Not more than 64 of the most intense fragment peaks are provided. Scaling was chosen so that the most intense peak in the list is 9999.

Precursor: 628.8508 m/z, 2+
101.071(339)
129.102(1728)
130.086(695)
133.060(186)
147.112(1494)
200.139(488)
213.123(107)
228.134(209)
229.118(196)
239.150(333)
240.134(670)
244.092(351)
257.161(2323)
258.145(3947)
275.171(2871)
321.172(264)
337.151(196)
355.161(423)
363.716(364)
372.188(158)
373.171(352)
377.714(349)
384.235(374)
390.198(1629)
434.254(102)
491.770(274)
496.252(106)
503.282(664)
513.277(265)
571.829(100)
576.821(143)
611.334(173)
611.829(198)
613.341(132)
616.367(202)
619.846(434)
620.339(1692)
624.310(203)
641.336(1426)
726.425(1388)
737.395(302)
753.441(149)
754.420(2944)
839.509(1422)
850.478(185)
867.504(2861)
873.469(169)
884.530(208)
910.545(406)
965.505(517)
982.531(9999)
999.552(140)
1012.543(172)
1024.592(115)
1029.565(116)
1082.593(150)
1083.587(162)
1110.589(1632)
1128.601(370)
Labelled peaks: 101.071: imm(Q); 129.102: y1-H2O; 130.086: y1-NH3; 147.112: y1; 200.139: a2; 228.134: b2; 229.118: int. ID; 244.092: int. DQ; 257.161: y2-H2O; 258.145: y2-NH3; 275.171: y2; 321.172: b5++; 372.188: y3-H2O; 373.171: y3-NH3; 377.714: b6++; 384.235: b3; 390.198: y3; 434.254: b7++; 491.770: b8++; 496.252: b4-NH3; 503.282: y4; 513.277: b4; 571.829: y9++; 613.341: a5; 616.367: y5; 619.846: p-H2O++; 620.339: p-NH3++; 624.310: b5-NH3; 641.336: b5; 726.425: a6; 737.395: b6-NH3; 754.420: b6; 839.509: a7; 850.478: b7-NH3; 867.504: b7; 873.469: y7; 965.505: b8-NH3; 982.531: b8; 1012.543: y8-NH3; 1029.565: y8; 1082.593: a9; 1110.589: b9
Candidate sequences:
#1 NLREQIIDQK (99%)
PTMs: none
Explained intensity: 91%
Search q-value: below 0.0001
Residues the ladder does not order: none

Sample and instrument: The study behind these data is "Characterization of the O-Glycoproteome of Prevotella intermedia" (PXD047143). The sample comes from Prevotella intermedia ATCC 25611 = DSM 20706. Experimental condition: strain: ATCC 25611. The proteins were cleaved with trypsin. Data acquired on Orbitrap Fusion Lumos.